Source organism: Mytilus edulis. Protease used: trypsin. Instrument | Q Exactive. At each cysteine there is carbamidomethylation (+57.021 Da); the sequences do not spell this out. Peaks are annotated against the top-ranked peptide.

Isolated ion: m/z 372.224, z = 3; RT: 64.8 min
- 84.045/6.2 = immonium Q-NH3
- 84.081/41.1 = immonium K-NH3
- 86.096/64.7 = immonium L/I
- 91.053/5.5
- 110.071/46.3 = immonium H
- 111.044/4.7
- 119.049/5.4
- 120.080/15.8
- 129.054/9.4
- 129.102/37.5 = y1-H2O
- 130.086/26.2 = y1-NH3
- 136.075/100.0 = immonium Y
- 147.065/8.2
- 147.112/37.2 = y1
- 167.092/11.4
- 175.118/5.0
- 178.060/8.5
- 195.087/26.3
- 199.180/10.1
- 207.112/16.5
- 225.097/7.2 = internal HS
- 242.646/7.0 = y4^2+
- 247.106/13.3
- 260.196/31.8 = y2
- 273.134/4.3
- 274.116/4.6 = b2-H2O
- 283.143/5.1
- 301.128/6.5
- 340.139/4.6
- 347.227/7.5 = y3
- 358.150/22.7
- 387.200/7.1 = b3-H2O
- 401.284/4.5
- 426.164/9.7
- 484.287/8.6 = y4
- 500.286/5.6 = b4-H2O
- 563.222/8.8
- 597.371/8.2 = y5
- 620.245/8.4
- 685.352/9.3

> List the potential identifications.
{"QYLLLHSLK": "99%"}